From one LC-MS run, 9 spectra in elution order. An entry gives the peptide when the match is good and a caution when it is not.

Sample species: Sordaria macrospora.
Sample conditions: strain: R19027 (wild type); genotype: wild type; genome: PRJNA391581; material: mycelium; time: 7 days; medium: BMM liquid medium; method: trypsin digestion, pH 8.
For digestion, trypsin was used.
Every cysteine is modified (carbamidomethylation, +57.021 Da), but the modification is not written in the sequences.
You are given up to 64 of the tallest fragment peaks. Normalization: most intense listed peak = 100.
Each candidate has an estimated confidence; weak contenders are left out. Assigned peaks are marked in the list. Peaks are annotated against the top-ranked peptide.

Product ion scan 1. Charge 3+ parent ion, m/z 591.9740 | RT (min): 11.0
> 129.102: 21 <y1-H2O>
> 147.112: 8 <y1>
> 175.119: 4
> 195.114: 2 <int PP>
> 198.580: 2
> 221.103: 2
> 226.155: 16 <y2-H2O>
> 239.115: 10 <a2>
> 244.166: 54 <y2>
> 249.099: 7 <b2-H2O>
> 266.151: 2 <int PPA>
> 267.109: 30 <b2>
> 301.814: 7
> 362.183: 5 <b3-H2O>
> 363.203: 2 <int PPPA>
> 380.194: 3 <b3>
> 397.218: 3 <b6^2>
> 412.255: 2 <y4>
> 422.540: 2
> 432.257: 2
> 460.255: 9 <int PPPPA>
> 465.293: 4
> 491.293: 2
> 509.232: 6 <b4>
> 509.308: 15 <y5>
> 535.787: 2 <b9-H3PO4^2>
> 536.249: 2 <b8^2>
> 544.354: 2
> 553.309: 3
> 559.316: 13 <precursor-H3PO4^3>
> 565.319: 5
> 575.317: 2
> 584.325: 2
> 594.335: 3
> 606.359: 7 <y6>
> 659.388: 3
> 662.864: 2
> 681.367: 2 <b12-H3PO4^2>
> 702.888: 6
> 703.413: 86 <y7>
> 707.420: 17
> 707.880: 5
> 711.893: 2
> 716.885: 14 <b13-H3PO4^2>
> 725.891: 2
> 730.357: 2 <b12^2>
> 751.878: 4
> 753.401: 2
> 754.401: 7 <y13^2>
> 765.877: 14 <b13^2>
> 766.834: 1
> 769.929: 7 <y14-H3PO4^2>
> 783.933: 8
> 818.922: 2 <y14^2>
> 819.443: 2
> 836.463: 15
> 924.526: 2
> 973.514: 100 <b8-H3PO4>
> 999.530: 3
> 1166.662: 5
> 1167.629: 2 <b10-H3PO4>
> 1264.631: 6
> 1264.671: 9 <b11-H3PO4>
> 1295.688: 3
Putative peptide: HEIEKRPT[Phospho]PPPPAPK
Confidence: 90%
Elemental formula: C77H125N22O24P; Calculated mass: 1772.8975 Da; Taxon: Sordaria macrospora; Neutral mass: 1772.900 Da

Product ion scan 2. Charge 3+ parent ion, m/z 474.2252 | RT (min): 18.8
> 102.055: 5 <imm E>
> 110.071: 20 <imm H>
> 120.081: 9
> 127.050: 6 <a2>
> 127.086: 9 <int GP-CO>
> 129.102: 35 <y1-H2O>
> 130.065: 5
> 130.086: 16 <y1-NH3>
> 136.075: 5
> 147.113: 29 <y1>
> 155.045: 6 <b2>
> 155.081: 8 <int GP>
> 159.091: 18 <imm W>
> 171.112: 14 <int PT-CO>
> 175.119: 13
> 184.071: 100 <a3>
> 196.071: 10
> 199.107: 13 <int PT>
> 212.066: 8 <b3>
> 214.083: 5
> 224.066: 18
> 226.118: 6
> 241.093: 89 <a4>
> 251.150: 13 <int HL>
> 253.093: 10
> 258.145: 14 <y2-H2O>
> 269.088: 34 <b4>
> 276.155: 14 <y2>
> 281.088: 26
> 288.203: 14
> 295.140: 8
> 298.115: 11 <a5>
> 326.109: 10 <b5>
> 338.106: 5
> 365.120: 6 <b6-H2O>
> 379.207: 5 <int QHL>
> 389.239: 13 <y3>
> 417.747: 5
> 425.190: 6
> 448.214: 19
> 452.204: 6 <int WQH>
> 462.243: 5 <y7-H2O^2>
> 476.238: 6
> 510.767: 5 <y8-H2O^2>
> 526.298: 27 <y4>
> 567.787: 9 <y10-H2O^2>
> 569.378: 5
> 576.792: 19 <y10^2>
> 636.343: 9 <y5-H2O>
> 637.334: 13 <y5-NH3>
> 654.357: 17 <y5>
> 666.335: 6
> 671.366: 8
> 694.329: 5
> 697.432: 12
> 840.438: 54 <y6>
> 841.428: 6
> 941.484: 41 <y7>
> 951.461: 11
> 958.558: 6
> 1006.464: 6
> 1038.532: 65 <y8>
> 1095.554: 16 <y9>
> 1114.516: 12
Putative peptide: GD[Dehydrated]GGGGPTWQHLEK
Confidence: 85%
Elemental formula: C62H89N19O20; Calculated mass: 1419.6531 Da; Taxon: Sordaria macrospora; Neutral mass: 1419.654 Da

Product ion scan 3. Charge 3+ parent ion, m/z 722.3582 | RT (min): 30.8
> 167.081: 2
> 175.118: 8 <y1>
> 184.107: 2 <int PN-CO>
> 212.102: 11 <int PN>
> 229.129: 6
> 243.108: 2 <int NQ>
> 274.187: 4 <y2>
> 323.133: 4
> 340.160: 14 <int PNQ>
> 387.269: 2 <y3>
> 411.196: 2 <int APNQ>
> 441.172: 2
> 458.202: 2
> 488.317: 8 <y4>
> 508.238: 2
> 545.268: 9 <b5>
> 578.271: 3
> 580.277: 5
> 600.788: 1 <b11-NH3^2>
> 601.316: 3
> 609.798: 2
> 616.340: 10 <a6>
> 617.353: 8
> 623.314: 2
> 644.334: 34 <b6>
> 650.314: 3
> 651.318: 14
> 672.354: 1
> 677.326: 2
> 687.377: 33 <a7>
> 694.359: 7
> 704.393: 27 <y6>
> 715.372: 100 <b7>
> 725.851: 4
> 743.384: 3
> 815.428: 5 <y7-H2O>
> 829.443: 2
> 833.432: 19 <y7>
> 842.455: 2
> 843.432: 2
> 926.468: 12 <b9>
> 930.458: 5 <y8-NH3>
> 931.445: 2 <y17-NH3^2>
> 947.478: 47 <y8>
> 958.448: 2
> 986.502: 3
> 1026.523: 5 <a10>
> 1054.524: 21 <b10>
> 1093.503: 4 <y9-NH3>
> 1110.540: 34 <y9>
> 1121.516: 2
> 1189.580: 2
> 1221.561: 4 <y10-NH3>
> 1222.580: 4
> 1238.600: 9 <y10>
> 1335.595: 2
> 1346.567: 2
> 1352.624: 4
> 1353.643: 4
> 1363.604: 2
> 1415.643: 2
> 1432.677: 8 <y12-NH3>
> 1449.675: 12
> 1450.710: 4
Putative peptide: RETTGVAPNQYNESETLVR with an M+1 precursor
Confidence: 99%
Elemental formula: C90H146N28O34; Calculated mass: 2163.0556 Da; Taxon: Sordaria macrospora; Neutral mass: 2164.053 Da (M+1 peak)

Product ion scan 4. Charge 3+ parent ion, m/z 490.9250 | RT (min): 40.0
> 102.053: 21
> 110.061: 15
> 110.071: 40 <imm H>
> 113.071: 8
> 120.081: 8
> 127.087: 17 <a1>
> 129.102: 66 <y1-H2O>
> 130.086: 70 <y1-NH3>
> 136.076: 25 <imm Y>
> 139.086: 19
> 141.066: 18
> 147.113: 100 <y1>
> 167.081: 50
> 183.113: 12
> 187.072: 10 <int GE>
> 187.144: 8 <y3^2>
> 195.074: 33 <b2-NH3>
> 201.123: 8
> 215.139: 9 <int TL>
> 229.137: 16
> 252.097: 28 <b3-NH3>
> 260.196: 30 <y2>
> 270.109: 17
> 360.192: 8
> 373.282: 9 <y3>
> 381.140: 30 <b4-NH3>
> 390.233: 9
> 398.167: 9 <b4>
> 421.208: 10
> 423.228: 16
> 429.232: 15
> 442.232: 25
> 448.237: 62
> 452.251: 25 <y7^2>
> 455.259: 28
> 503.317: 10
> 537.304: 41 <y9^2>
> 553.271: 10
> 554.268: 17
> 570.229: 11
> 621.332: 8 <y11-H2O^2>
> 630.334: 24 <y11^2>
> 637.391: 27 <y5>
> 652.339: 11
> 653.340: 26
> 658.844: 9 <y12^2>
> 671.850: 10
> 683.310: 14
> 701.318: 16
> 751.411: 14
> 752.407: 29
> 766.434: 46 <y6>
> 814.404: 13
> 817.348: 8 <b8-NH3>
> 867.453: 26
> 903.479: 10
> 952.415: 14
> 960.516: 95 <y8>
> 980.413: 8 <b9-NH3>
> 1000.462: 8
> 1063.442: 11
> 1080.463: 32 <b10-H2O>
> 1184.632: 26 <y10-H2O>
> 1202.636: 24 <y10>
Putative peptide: [Delta:H(2)C(2)]-QGGEIGHEYTLIK
Confidence: 50%
Neutral mass: 1469.753 Da

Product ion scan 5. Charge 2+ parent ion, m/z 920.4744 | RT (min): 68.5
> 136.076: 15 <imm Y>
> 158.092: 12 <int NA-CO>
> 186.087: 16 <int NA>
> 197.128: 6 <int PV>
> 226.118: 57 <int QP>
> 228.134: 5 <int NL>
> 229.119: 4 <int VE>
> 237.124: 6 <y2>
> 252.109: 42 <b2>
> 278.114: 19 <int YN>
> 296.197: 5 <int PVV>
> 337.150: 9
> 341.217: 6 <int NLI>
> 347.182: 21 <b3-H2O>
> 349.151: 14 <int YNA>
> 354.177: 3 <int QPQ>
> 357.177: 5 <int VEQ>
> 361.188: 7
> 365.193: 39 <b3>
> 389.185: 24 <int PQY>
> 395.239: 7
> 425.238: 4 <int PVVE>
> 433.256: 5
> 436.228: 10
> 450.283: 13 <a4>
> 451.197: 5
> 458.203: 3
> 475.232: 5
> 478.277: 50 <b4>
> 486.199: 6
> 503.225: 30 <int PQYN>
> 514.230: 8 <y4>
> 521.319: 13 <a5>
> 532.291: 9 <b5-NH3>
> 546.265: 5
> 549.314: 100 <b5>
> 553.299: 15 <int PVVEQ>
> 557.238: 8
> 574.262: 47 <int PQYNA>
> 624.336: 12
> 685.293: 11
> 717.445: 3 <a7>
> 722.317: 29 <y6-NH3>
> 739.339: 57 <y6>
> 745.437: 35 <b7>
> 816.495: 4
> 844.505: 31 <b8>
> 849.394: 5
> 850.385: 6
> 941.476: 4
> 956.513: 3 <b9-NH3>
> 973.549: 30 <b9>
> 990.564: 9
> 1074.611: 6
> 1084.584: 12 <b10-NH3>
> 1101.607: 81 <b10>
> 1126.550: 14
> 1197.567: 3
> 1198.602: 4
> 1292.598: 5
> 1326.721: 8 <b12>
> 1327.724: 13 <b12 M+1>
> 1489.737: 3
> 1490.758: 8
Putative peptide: HNLIAPVVEQPQYNAF
Confidence: 99%
Elemental formula: C85H126N22O24; Calculated mass: 1838.9315 Da; Taxon: Sordaria macrospora; Neutral mass: 1838.934 Da

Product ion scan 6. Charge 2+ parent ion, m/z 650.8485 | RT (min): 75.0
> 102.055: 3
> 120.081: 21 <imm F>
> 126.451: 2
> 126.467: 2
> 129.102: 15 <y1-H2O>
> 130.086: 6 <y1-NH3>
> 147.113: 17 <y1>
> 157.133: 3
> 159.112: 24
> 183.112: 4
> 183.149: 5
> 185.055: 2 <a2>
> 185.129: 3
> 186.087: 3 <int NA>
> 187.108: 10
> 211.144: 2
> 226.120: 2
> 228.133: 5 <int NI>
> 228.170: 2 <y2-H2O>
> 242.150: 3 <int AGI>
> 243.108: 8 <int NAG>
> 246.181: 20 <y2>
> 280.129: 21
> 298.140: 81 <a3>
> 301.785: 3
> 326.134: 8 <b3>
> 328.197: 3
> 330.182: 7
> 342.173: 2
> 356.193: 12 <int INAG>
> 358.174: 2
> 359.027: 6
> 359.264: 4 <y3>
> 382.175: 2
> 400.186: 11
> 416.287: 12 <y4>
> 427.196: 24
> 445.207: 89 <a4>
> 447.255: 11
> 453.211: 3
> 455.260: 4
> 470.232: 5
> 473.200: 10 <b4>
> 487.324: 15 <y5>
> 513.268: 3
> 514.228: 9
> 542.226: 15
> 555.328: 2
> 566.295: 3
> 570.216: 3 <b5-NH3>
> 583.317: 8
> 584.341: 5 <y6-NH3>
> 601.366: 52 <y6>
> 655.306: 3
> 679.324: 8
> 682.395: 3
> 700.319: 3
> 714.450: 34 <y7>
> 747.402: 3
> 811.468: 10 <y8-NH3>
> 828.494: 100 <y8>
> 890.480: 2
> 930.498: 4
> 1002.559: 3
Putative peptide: D[Dehydrated]DLFNINAGIVK
Confidence: 45%
Alternative assignments: DD[Dehydrated]LFNINAGIVK, 45%
Too few site-determining ions to place the modification firmly.
Taxon: Sordaria macrospora; Neutral mass: 1299.682 Da

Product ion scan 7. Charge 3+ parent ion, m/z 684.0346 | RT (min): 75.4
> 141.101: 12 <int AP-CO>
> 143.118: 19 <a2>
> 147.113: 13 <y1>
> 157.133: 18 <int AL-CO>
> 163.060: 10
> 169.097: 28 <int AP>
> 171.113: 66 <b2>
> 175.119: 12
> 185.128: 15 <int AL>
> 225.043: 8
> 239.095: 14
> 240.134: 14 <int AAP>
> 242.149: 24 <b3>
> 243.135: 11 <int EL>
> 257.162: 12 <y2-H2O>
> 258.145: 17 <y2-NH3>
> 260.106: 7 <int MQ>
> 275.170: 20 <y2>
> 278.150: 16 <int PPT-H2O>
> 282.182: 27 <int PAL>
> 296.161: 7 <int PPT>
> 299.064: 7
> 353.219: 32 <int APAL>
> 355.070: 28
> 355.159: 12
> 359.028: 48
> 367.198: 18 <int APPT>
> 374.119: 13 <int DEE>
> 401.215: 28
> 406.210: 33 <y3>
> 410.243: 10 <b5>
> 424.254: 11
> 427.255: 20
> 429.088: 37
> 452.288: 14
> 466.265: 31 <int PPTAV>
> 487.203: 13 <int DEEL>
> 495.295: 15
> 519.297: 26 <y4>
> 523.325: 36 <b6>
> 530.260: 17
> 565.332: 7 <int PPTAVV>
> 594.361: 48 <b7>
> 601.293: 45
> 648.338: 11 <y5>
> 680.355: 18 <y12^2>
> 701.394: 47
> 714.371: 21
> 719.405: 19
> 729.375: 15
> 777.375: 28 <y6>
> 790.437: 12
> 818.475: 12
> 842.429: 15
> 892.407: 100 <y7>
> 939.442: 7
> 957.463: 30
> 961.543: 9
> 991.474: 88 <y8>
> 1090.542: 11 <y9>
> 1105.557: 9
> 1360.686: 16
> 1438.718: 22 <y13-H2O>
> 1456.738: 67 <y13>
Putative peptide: VAAPALAPPTAVVDEELMQK
Confidence: 99%
Elemental formula: C91H152N22O29S; Calculated mass: 2049.0816 Da; Neutral mass: 2049.082 Da

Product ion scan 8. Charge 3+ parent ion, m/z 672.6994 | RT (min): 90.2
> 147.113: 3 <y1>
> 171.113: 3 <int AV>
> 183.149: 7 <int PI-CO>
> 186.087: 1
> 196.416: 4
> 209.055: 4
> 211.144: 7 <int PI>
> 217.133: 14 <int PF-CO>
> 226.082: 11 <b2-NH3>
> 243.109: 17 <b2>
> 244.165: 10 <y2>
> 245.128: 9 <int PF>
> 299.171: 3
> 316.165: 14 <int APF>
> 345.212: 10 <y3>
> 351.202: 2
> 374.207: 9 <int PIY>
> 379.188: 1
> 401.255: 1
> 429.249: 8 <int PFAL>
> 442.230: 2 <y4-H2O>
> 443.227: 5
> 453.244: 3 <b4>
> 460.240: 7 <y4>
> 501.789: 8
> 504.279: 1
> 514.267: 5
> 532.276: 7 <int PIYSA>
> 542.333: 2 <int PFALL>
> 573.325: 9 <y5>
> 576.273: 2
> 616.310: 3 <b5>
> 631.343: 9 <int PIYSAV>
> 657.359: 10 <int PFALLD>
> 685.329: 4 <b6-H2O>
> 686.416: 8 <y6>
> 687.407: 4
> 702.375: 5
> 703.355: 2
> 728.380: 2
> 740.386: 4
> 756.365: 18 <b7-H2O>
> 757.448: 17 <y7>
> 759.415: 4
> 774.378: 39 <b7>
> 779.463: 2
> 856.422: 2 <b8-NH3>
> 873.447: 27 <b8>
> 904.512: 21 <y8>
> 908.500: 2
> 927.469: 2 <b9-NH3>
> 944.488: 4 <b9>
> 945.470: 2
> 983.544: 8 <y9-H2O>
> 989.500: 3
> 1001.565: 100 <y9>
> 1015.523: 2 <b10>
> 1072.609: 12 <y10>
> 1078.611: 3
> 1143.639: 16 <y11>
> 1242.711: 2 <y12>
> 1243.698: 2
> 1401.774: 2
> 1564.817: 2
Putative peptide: NQPIYSAVAAPFALLDTPK
Confidence: 99%
Elemental formula: C94H146N22O27; Calculated mass: 2015.0728 Da; Taxon: Sordaria macrospora; Neutral mass: 2015.076 Da

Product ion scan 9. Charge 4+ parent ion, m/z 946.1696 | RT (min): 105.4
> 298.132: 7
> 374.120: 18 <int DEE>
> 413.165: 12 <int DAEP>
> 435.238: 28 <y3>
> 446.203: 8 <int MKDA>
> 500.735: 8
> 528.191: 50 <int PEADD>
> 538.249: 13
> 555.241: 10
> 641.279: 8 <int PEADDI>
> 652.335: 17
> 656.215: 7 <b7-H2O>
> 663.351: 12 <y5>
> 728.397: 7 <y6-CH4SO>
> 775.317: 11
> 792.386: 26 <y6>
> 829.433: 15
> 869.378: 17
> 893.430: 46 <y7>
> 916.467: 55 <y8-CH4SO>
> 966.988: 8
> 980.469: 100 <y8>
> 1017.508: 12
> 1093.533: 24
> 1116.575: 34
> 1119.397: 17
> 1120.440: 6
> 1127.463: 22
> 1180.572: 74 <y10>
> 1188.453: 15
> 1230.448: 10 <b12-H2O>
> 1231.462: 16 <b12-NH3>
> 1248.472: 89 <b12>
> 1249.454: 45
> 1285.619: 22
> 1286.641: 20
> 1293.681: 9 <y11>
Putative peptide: EGDGDAEMKDAEPEADDILDEEILSLSTEDILM[Oxidation]R with an M+1 precursor
Confidence: 60%
Neutral mass: 3780.649 Da (M+1 peak)